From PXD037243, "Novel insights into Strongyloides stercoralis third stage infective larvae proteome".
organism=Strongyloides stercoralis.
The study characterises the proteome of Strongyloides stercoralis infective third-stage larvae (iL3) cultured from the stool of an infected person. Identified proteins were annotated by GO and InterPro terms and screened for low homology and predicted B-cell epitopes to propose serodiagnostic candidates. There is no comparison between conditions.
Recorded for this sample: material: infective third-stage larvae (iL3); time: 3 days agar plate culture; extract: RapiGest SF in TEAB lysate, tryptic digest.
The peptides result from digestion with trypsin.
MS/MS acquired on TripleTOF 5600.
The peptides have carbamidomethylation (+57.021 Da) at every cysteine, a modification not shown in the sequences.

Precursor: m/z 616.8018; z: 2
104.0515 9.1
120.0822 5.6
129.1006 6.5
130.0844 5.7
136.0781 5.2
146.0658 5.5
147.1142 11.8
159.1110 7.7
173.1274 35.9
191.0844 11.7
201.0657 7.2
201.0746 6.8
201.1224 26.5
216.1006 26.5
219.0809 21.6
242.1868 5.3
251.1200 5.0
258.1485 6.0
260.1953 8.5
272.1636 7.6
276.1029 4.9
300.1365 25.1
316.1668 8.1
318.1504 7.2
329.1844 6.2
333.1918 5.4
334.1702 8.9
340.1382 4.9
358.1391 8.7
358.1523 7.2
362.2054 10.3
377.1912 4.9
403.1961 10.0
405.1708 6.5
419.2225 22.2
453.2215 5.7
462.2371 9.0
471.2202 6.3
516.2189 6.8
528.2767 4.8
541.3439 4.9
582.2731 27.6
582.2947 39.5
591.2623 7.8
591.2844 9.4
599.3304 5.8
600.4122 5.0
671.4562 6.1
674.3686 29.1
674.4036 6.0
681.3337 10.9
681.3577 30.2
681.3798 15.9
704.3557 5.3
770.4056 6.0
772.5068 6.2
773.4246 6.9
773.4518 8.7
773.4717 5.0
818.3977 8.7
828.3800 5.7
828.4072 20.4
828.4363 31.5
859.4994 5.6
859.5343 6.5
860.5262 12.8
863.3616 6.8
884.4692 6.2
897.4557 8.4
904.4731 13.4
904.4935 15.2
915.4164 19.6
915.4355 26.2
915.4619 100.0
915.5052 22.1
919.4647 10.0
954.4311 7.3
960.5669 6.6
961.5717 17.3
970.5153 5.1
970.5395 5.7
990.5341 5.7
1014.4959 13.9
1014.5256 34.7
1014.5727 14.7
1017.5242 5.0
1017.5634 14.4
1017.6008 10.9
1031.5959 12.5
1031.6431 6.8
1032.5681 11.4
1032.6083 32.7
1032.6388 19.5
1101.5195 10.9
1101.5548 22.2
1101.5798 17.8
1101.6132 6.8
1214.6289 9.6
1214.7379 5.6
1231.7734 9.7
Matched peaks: 104.05 is immonium M; 120.08 is immonium F; 130.08 is y1-NH3; 136.08 is immonium Y; 147.11 is y1; 191.08 is a2; 201.07 is b2-H2O; 219.08 is b2; 258.15 is y2-NH3; 300.14 is b3-H2O; 318.15 is b3; 362.21 is y3; 419.22 is y4; 582.29 is y5; 681.36 is y6; 828.44 is y7; 897.46 is y8-H2O; 915.46 is y8; 1014.53 is y9; 1101.55 is y10
Candidate sequences:
1) MSVSFVYGSQK [very high]
Modified residues: none; Molecular formula: C55H85N13O17S; Theoretical neutral mass: 1231.5907 Da; Precursor mass error: -1.3 ppm; Intensity explained: 33%; Protein: Acetyl-CoA hydrolase (A0A0K0EMU7); Taxon: Strongyloides stercoralis; Measured neutral mass: 1231.589 Da